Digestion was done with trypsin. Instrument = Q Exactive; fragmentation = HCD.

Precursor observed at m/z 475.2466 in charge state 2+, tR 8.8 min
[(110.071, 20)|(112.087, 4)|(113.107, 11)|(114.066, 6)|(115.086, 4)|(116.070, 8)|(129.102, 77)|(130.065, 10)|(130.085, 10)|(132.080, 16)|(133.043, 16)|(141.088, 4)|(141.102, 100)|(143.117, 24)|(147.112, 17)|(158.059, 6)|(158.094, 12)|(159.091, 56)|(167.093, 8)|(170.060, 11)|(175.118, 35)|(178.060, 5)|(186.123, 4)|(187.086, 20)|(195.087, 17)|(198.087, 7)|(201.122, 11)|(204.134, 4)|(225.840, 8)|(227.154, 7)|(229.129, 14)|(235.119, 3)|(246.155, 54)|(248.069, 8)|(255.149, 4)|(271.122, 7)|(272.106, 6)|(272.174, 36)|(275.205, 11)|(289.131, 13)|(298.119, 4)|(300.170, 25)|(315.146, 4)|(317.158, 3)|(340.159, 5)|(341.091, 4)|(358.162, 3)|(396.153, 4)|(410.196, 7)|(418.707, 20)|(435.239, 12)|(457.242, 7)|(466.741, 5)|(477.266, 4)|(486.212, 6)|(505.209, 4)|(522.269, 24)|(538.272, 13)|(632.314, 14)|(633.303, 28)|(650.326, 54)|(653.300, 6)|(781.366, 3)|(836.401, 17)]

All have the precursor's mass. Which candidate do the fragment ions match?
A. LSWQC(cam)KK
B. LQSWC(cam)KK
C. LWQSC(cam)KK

C.

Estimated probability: 0.99
What each peak is: 129.102 [y1-H2O], 130.085 [y1-NH3], 133.043 [immonium C(cam)], 147.112 [y1], 159.091 [immonium W], 272.174 [a2], 275.205 [y2], 300.170 [b2], 317.158 [y5-NH3++], 410.196 [y6-NH3++], 418.707 [y6++], 435.239 [y3], 466.741 [prec-NH3++], 522.269 [y4], 632.314 [y5-H2O], 633.303 [y5-NH3], 650.326 [y5], 836.401 [y6]